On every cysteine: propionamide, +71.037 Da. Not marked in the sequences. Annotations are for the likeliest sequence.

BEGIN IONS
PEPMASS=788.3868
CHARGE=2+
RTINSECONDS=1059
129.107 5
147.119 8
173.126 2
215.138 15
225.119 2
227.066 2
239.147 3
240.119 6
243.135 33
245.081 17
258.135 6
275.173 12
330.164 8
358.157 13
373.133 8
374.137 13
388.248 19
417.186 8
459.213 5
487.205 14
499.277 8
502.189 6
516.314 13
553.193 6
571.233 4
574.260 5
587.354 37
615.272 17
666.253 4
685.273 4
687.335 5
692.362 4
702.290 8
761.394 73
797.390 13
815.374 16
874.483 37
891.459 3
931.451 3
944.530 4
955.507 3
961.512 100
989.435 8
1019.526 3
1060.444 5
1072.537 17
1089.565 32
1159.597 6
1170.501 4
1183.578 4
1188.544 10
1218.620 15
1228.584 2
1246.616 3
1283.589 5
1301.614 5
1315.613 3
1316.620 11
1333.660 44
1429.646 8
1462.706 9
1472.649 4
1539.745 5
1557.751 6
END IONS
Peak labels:
215.138: a2
225.119: b2-H2O
243.135: b2
275.173: y2
330.164: a3
358.157: b3
373.133: int. DEQ
388.248: y3
459.213: a4
487.205: b4
516.314: y4
587.354: y5
615.272: b5
685.273: b6-NH3
702.290: b6
761.394: y6
815.374: b7
874.483: y7
961.512: y8
989.435: b8
1060.444: b9
1072.537: y9-NH3
1089.565: y9
1170.501: b10-H2O
1188.544: b10
1218.620: y10
1283.589: b11-H2O
1301.614: b11
1315.613: y11-H2O
1316.620: y11-NH3
1333.660: y11
1429.646: b12
1462.706: y12
Possible sequences:
1) IEDEQSLCAQLQK, high
Modified residues: only the fixed ones
Formula: C65H110N18O25S
Monoisotopic mass: 1574.7610 Da
From protein: Myosin-7B (LOC127361202, A0A8P4GME8)
Organism: Dicentrarchus labrax
Measured neutral mass: 1574.759 Da
Order not shown by the fragments: none

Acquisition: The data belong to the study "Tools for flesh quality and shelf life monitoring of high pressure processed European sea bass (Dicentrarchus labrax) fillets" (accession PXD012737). Species: Dicentrarchus labrax. The sample: run type: pooled QC. Protein cleavage by trypsin. Instrument of acquisition: TripleTOF 5600.